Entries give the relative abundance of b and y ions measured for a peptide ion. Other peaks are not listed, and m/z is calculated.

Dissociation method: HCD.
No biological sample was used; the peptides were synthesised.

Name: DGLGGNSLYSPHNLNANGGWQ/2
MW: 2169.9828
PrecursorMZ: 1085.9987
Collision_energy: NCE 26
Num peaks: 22
147.076 100 y_1
286.140 18 b_3
333.156 85 y_2
343.161 19 b_4
390.177 14 y_3
447.199 35 y_4
514.226 22 b_6
561.242 31 y_5
601.258 29 b_7
632.279 21 y_6
714.342 43 b_8
746.322 16 y_7
859.406 36 y_8
877.405 50 b_9
919.924 17 b_19++
964.437 36 b_10
1012.964 42 b_20++
1028.485 17 y_20++
1110.508 49 y_10
1207.560 87 y_11
1294.592 69 y_12
1457.656 31 y_13

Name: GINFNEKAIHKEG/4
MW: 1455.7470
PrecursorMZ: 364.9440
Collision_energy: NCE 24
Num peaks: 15
171.113 25 b_2
235.622 6 y_4++
292.164 4 y_5++
327.682 7 y_6++
333.177 18 y_3
391.540 37 y_10+++
391.730 12 y_7++
429.554 55 y_11+++
456.251 19 y_8++
470.236 23 y_4
513.272 100 y_9++
583.320 6 y_5
586.807 62 y_10++
654.357 10 y_6
782.452 6 y_7

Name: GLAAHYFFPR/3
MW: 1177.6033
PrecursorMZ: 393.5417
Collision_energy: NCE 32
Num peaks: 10
171.113 11 b_2
175.119 52 y_1
272.172 17 y_2
419.240 13 y_3
433.719 46 y_6++
469.238 7 y_7++
504.756 11 y_8++
566.309 67 y_4
729.372 100 y_5
866.431 7 y_6

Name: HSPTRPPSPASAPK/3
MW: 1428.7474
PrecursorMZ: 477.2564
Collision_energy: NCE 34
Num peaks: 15
147.113 22 y_1
225.098 91 b_2
244.166 97 y_2
290.154 4 b_5++
315.203 7 y_3
402.235 5 y_4
426.235 4 y_9++
430.722 4 b_8++
554.809 4 y_11++
558.283 21 b_11++
593.802 28 b_12++
603.336 100 y_12++
642.328 5 b_13++
646.852 51 y_13++
851.462 10 y_9

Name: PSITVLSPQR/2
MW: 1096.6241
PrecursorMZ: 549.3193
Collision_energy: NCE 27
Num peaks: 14
175.119 17 y_1
185.092 59 b_2
298.176 32 b_3
303.178 2 y_2
399.224 26 b_4
400.230 31 y_3
487.262 72 y_4
498.292 26 b_5
600.346 100 y_5
611.376 14 b_6
699.415 35 y_6
800.462 72 y_7
913.547 22 y_8
1000.579 20 y_9

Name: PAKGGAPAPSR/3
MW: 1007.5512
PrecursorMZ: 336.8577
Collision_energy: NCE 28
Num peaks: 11
169.097 10 b_2
175.119 27 y_1
180.106 17 y_3++
262.151 8 y_2
264.150 15 y_5++
290.166 26 b_7++
359.204 100 y_3
411.235 9 b_5
430.241 35 y_4
482.272 33 b_6
527.294 21 y_5

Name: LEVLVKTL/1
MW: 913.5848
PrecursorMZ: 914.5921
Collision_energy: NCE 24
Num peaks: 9
342.202 16 b_3
361.245 52 y_3
455.286 59 b_4
460.313 21 y_4
554.355 100 b_5
573.397 9 y_5
672.465 15 y_6
682.450 31 b_6
783.497 87 b_7

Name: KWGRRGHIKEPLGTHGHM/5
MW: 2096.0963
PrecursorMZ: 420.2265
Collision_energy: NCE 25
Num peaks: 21
150.058 38 y_1
241.102 31 y_4++
283.806 29 y_8+++
287.117 12 y_2
291.626 13 y_5++
320.137 24 y_6++
344.139 25 y_3
373.893 39 b_9+++
376.679 13 y_7++
407.213 25 y_11+++
416.907 78 b_10+++
425.205 100 y_8++
439.746 39 b_7++
481.198 31 y_4
486.953 14 b_12+++
496.288 21 b_8++
505.960 15 b_13+++
553.774 13 y_10++
560.336 34 b_9++
624.857 15 b_10++
639.267 40 y_6

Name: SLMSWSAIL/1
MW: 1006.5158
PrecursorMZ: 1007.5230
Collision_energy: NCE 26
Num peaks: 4
332.164 46 b_3
419.196 60 b_4
763.344 100 b_7
876.428 91 b_8

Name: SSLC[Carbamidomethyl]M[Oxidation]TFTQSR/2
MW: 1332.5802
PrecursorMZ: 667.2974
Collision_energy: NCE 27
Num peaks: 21
175.071 12 b_2
175.119 10 y_1
262.151 33 y_2
288.155 10 b_3
390.210 24 y_3
443.708 4 y_7++
448.186 12 b_4
491.257 55 y_4
523.723 100 y_8++
580.265 55 y_9++
595.221 4 b_5
623.781 7 y_10++
638.326 50 y_5
696.269 4 b_6
739.373 78 y_6
843.338 3 b_7
886.409 81 y_7
944.385 1 b_8
1046.439 75 y_8
1072.444 1 b_9
1159.523 9 y_9